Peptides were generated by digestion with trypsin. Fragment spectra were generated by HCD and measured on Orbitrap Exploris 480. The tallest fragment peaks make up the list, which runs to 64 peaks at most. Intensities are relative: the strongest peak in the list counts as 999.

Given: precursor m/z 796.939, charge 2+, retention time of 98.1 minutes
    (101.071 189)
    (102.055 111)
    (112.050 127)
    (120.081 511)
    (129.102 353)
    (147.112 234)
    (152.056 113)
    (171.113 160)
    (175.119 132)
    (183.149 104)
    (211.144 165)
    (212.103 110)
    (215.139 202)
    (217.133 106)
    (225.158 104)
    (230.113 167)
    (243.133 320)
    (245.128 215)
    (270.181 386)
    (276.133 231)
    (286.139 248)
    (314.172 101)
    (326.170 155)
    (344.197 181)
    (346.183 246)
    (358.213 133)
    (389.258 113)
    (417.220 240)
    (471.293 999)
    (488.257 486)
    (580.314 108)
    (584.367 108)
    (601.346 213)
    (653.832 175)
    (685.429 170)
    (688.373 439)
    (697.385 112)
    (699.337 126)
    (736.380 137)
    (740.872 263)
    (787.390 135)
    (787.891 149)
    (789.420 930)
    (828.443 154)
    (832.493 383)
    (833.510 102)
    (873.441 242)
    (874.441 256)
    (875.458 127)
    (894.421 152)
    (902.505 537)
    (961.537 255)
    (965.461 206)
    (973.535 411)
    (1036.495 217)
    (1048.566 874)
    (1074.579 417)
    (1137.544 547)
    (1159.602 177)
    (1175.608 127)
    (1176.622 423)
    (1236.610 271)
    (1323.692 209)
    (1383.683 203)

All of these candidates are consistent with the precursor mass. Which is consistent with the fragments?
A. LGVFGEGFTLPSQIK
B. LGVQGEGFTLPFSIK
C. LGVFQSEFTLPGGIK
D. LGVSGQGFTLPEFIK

C - LGVFQSEFTLPGGIK.

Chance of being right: 0.99
Peak assignments: y5 = 471.293 | y10 = 1048.566 | imm F = 120.081 | y11 = 1176.622 | b3 = 270.181 | y8 = 832.493 | y1-H2O = 129.102 | y9 = 961.537 | y1 = 147.112 | y12 = 1323.692 | imm Q = 101.071 | y11-NH3 = 1159.602 | y12-NH3²⁺ = 653.832 | y7 = 685.429 | b2 = 171.113 | imm E = 102.055 | int PGG = 212.103
Probably mixed in: IEASVTNLAGETQTAITSLAAGNR/3 at m/z 796.75, with y1 = 175.119 | b2 = 243.133 | b3 = 314.172 | y3 = 346.183 | y4 = 417.220 | y5 = 488.257 | y7 = 688.373 | y8 = 789.420 | b8 = 828.443 | y9 = 902.505 | y10 = 973.535